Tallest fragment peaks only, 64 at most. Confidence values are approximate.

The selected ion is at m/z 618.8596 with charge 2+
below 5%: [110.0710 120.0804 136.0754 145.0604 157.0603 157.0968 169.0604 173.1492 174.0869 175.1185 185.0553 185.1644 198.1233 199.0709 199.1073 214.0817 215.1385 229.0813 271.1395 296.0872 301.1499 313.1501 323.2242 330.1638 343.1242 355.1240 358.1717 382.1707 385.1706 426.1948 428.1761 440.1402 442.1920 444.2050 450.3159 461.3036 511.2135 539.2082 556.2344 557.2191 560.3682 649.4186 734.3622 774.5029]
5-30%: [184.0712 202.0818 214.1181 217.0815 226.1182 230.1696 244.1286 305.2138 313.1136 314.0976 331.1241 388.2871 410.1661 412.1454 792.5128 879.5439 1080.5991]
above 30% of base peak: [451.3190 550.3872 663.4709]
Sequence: SGVNSELVK(tmtpro) (0.99)
Modified residues: a TMTpro tag on K9
Monoisotopic mass: 1235.7046 Da
Precursor mass error: +0.0 ppm
Explained intensity: 69%
Bond coverage: 7 of 8
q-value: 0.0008
Taxon: Mus musculus
Observed mass: 1235.705 Da
Marked peaks: {"y1 +K(tmtpro)": 451.3190, "y2 +V": 550.3872, "y3 +L": 663.4709, "y4 +E": 792.5128, "y5 +S": 879.5439, "b2 +SG": 145.0604, "b3 +V": 244.1286, "b4 +N": 358.1717, "y4-H2O": 774.5029, "b3-H2O": 226.1182, "b5-NH3": 428.1761, "b6-H2O": 556.2344, "b6-NH3": 557.2191, "internal-GV": 157.0968, "internal-NS-CO": 174.0869, "internal-NS-H2O": 184.0712, "internal-SE-H2O": 199.0709, "internal-NS": 202.0818, "internal-VN": 214.1181, "internal-SE": 217.0815, "internal-GVN": 271.1395, "internal-VNS": 301.1499, "internal-NSE-H2O": 313.1136, "internal-SEL": 330.1638, "internal-NSE": 331.1241, "internal-NSEL": 444.2050, "tag ion": 305.2138}

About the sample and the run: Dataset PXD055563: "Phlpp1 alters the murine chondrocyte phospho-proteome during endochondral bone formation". Organism of origin: Mus musculus. Experimental condition: material: chondrocytes; extract: total protein (unenriched); fraction: 03. The digesting enzyme was trypsin. Which instrument? Orbitrap Fusion Lumos.